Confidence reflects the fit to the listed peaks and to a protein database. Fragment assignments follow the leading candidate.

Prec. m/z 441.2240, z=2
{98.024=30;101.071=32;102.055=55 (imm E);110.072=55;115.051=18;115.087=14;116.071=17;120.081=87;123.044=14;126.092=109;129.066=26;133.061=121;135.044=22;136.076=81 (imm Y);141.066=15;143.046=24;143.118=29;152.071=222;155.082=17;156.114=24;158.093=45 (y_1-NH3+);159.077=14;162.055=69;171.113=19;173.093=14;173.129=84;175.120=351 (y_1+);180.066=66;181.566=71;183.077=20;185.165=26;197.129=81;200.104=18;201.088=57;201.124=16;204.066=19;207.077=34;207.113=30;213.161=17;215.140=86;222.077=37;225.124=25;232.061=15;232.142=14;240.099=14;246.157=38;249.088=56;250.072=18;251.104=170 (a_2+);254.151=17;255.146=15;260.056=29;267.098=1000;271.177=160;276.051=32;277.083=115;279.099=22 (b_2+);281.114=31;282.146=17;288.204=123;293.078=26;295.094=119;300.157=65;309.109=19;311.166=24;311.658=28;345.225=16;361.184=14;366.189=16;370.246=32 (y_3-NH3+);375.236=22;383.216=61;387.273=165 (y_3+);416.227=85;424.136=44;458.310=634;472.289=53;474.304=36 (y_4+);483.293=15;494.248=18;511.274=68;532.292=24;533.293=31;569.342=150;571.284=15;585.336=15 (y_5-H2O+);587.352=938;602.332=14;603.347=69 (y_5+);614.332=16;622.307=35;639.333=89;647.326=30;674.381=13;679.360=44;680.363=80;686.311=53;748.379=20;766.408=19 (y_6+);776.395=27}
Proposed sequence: DYESIVR 0.70; or DYESVIR 0.05
The order of two neighbouring residues is in doubt.
Neutral mass: 880.433 Da

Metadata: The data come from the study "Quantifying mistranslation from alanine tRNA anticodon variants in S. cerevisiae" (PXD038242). The origin of the sample is Saccharomyces cerevisiae. Experimental condition: material: cells; medium: medium lacking leucine and uracil. The proteins underwent trypsin digestion. The instrument was Orbitrap Eclipse, and the fragmentation method was HCD.